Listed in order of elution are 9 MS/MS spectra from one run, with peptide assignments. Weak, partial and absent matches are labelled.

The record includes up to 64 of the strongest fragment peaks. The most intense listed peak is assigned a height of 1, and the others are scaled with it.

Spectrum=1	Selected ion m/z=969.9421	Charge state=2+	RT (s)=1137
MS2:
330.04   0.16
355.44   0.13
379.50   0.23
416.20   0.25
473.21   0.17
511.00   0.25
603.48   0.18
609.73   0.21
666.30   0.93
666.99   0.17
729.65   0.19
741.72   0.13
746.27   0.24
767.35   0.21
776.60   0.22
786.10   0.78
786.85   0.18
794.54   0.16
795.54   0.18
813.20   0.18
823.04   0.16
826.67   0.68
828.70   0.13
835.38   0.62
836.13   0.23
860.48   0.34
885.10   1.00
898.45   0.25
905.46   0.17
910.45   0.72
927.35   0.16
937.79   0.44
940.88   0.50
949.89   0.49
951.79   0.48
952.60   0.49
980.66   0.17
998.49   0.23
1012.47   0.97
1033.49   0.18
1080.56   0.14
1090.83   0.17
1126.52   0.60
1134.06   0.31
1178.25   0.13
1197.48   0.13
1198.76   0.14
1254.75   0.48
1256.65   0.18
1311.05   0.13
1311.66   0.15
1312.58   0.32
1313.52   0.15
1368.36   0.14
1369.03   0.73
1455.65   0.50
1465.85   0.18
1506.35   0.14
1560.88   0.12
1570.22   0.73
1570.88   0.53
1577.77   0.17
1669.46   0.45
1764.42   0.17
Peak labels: 666.30 y6, 767.35 y7 +T, 1012.47 y9 +AC(+71.04), 1126.52 y10 +N, 1197.48 y11 +A, 1311.66 y12 +N, 1455.65 y14 +SG, 1570.88 y15 +N(+0.98), 786.10 y15++, 1669.46 y16 +V, 835.38 y16++, 885.10 y17++ +V, 927.35 b10, 998.49 b11 +A, 1560.88 b16, 795.54 b9-H2O, 910.45 b10-NH3, 980.66 b11-H2O, 1256.65 b13-NH3, 1312.58 b14-H2O, 1313.52 b14-H2O isotope
Plausible peptides:
  AVVVN(+0.98)SGNANAC(+71.04)TGETGM(+15.99)R	0.98
Calculated mass: 1937.8571 Da
Intensity explained: 45%
Species: Eubacterium maltosivorans

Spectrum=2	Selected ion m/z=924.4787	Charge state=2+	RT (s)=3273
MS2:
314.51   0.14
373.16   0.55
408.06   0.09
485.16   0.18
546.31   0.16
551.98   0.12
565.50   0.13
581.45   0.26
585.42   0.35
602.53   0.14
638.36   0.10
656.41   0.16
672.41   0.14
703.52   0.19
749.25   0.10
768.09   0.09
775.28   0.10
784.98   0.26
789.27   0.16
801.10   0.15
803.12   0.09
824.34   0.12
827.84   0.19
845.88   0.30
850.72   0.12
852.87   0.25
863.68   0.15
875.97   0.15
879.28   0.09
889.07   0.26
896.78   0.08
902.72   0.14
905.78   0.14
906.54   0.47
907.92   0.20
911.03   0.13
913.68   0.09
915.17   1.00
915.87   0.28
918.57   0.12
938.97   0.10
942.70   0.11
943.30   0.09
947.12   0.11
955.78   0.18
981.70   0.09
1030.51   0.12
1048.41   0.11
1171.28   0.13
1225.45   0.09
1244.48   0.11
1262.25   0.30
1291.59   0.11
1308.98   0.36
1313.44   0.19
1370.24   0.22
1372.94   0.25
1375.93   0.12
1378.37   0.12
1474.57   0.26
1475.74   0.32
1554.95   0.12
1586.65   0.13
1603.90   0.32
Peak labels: 373.16 y3 +PEK, 585.42 y5 +PD, 656.41 y6 +A, 485.16 y9++ +VTL, 1313.44 y12 +KSE, 749.25 b7, 1474.57 b14, 1244.48 b12-H2O, 915.17 precursor-H2O++
Plausible peptides:
  EALYGKSEVTLAPDPEK at M+1	0.99
Calculated mass: 1845.9360 Da
Intensity explained: 24%
Species: Eubacterium maltosivorans

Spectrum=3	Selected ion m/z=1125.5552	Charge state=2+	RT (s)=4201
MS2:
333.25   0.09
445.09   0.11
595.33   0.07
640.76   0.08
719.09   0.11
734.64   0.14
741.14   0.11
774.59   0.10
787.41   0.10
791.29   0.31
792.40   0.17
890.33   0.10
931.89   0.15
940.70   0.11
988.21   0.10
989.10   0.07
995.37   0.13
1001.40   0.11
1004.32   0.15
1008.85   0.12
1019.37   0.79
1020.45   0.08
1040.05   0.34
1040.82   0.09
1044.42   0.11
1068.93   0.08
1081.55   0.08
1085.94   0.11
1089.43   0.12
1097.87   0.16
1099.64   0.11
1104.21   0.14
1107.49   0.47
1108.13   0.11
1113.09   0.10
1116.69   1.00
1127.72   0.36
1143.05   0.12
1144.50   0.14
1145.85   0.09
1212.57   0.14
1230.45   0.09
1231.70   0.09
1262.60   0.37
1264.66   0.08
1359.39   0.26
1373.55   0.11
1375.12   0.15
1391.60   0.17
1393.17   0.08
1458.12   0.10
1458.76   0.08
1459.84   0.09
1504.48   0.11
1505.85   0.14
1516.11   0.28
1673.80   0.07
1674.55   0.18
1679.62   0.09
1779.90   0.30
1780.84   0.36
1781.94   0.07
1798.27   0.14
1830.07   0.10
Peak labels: 791.29 y7, 890.33 y8 +V, 1019.37 y9 +E, 1262.60 y11 +KD, 1391.60 y12 +E, 1504.48 y13 +I, 1779.90 y15 +TC(+71.04), 1040.05 y18++ +AEV, 1230.45 b11, 1458.76 b13 +EV, 1673.80 b16 +GGT, 1001.40 y9-H2O, 1373.55 y12-H2O, 1212.57 b11-H2O, 792.40 y7 isotope, 1020.45 y9 isotope, 1459.84 b13 isotope, 1780.84 y15 isotope
Plausible peptides:
  LGAEVTC(+71.04)IEKDEVGGTC(+71.04)LNR at M+1	0.99
Calculated mass: 2248.0828 Da
Intensity explained: 35%
Species: Eubacterium maltosivorans

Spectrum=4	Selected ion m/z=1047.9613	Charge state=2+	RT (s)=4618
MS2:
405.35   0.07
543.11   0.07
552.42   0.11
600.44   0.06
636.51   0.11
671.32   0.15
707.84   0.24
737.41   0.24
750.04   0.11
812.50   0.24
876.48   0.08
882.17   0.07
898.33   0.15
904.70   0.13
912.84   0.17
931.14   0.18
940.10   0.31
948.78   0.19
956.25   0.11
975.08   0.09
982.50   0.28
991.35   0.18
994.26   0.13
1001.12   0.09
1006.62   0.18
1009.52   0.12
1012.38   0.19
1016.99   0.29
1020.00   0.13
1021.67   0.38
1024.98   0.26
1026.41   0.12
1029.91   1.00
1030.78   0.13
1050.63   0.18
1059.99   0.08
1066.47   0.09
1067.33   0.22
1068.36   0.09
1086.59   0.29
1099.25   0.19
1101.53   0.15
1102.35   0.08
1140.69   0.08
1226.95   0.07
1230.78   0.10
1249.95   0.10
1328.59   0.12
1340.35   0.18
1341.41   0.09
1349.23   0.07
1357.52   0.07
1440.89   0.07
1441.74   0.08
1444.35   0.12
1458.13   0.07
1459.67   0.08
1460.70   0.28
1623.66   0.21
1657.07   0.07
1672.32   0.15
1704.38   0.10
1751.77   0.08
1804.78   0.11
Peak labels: 636.51 y5, 737.41 y6 +T, 1101.53 y9 +NSY, 1230.78 y10 +E, 1460.70 y12 +DN(+0.98), 1623.66 y13 +Y, 812.50 y13++, 994.26 b8, 1459.67 b12, 1328.59 y11-NH3, 940.10 y15-H2O++, 1441.74 b12-H2O, 1804.78 b15-NH3, 1102.35 y9 isotope
Plausible peptides:
  VVSWYDN(+0.98)ENSYTSQM(+15.99)VR	0.90
Calculated mass: 2093.9000 Da
Intensity explained: 22%
Species: Eubacterium maltosivorans

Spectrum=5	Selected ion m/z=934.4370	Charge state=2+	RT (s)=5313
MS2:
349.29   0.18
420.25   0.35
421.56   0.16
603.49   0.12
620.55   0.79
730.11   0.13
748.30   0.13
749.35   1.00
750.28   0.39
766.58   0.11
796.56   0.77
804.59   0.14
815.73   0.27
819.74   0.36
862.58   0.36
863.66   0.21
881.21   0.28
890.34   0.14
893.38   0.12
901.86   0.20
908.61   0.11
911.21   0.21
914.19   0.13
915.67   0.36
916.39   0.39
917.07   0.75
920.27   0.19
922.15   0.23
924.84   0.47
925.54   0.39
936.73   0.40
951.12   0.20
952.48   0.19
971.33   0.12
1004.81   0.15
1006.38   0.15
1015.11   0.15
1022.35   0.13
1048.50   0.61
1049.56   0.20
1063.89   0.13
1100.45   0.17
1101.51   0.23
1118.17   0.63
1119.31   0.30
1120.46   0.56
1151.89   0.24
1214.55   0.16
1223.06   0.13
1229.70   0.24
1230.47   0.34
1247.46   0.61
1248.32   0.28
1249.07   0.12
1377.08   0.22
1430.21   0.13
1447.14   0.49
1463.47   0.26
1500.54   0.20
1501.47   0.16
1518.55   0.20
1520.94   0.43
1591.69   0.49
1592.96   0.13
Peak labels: 349.29 y2 +C(+71.04)R, 420.25 y3 +A, 749.35 y6 +ESL, 862.58 y7 +I, 1048.50 y9 +DA, 1463.47 y13, 1520.94 y14 +G, 1591.69 y15 +A, 796.56 y15++, 748.30 b7, 1518.55 b15, 730.11 b7-H2O, 1100.45 b11-H2O, 1500.54 b15-H2O, 620.55 y5 or b6, 916.39 b9-H2O or y8-NH3, 1101.51 b11-NH3 or y10-H2O, 1229.70 b12-H2O or y11-H2O, 1247.46 y11 or b12, 924.84 precursor-H2O++, 750.28 y6 isotope, 863.66 y7 isotope, 1049.56 y9 isotope, 1501.47 b15-H2O isotope
Plausible peptides:
  FQAGSEQADAIESLAC(+71.04)R at M+1	0.90
Calculated mass: 1865.8578 Da
Intensity explained: 48%
Species: Eubacterium maltosivorans

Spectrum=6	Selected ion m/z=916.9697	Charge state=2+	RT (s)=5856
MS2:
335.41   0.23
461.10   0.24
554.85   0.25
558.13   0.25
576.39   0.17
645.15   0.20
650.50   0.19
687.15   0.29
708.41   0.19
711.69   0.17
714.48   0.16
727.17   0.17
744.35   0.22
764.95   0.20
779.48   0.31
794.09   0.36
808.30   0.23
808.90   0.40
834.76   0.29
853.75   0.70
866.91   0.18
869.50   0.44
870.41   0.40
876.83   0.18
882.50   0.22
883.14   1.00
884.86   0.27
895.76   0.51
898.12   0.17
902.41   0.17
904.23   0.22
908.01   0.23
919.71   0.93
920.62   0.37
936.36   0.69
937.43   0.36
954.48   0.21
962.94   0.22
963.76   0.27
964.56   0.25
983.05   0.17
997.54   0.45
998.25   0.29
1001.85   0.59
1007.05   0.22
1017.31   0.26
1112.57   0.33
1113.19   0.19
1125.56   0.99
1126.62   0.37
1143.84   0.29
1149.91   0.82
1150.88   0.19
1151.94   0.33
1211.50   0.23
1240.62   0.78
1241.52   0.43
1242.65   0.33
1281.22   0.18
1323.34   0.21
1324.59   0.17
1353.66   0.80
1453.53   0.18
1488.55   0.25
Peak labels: 869.50 y7, 997.54 y8 +Q, 1125.56 y9 +K, 1240.62 y10 +D, 1353.66 y11 +L, 727.17 y12++ +V, 808.90 y13++ +Y, 744.35 b12++, 794.09 b13++ +V, 461.10 b4-H2O, 1241.52 y10 isotope
Plausible peptides:
  SEYVLDKQYFVDVVK at M+1	0.30

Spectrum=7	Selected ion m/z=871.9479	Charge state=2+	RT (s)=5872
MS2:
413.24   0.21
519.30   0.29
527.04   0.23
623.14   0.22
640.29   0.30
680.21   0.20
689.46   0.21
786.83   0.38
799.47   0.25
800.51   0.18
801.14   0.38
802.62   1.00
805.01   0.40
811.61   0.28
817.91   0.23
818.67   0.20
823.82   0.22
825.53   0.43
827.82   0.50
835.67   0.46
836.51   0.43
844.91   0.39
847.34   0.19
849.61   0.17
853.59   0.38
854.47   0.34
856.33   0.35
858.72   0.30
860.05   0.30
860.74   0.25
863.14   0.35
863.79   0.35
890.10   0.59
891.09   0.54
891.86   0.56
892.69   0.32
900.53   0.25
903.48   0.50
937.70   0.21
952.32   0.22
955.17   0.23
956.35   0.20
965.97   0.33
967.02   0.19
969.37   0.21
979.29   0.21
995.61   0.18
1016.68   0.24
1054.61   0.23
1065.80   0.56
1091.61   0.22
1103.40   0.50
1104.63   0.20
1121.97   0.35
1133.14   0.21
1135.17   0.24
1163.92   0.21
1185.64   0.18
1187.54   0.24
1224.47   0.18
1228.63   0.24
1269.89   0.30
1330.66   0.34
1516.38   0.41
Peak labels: 519.30 y5, 689.46 y7 +AV, 903.48 y9 +DV, 1016.68 y10 +L, 1103.40 y11 +S, 1330.66 y13 +NL, 413.24 b4, 527.04 b5 +N, 640.29 b6 +L, 955.17 b9 +SLD, 1054.61 b10 +V, 1224.47 b12 +AV, 623.14 b6-NH3, 863.14 precursor-H2O++
Plausible peptides:
  PEADNLSLDVAVAEATK	0.99
Calculated mass: 1741.8734 Da
Intensity explained: 20%
Species: Eubacterium maltosivorans

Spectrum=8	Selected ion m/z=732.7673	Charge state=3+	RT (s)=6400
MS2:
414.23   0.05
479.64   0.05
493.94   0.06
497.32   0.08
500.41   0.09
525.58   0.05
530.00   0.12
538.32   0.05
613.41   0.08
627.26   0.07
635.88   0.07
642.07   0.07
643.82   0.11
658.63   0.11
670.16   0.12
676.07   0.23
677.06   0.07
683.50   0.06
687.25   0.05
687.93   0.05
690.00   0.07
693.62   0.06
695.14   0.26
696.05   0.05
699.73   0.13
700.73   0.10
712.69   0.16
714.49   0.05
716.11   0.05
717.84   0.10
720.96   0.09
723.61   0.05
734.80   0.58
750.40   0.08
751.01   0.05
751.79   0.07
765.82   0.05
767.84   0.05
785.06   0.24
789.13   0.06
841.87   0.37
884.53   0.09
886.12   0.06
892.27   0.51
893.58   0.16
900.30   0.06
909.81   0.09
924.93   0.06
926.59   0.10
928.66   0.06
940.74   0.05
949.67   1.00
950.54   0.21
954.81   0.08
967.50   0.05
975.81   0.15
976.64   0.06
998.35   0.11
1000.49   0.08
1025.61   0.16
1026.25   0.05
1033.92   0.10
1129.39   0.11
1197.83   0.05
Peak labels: 1000.49 y10, 643.82 y12++ +RE, 699.73 y13++ +L, 785.06 y15++ +VA, 841.87 y16++ +L, 892.27 y17++ +T, 949.67 y18++ +N(+0.98), 676.07 y19+++ +K, 695.14 y20+++ +G, 414.23 b4, 1025.61 b20++, 497.32 b5-H2O, 893.58 b9-H2O
Plausible peptides:
  LGKN(+0.98)TLVALREPSLGPVFGVK	0.90
Calculated mass: 2195.2678 Da
Intensity explained: 43%
Species: Eubacterium maltosivorans

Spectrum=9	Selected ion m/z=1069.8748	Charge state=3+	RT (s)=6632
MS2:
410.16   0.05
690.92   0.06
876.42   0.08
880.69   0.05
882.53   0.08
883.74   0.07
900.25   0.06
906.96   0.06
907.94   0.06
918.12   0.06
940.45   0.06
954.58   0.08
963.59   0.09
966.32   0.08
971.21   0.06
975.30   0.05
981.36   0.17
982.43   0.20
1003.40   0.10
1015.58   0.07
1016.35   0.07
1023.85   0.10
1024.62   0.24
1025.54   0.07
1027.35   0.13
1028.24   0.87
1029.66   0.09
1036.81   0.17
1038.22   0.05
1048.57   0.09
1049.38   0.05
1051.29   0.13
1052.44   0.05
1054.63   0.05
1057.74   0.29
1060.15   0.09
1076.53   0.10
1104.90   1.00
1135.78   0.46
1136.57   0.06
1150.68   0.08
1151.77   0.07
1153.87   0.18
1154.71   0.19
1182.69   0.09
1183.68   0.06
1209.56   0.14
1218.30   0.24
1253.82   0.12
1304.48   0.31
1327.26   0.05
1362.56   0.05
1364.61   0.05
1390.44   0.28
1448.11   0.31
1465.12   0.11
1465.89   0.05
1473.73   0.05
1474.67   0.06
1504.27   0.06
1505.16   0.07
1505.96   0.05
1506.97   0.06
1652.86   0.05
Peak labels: 1135.78 y10, 906.96 y16++, 963.59 y17++ +I, 1028.24 y18++ +Q(+0.98), 1104.90 y20++ +GP, 1154.71 y21++ +V, 1304.48 y24++ +TAQ, 1390.44 y26++ +GD, 1448.11 y27++ +D, 1027.35 y29+++ +AI, 900.25 b9, 1036.81 b20++, 1474.67 b28++, 954.58 y17-H2O++, 1209.56 y22-H2O++, 410.16 b4-H2O, 882.53 b9-H2O, 981.36 b10-H2O, 982.43 b10-NH3, 1076.53 y19++ or b21-H2O++
Plausible peptides:
  QAIDGDTAQVGPQ(+0.98)IAEHLNIPNVSYAEDIK	0.40
  QAIDGDTAQVGPQIAEHLNIPNVSYAEDIK at M+1	0.40
  QAIDGDTAQVGPQIAEHLN(+0.98)IPNVSYAEDIK	0.10
Species: Eubacterium maltosivorans

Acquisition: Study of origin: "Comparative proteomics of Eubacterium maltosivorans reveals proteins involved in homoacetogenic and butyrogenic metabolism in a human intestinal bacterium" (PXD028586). Material from Eubacterium maltosivorans was analysed. Cells harvested at late exponential phase; in-stage-tip preparation with DTT reduction, acrylamide alkylation, on-tip trypsin digestion on C18 membranes; nanoLC-MS/MS on an LTQ-Orbitrap XL. Experimental condition: material: cells; time: late exponential phase. Proteins were cut into peptides with trypsin. Method used for fragmentation: CID. Fragment masses are of low resolution, good to about 0.5 m/z.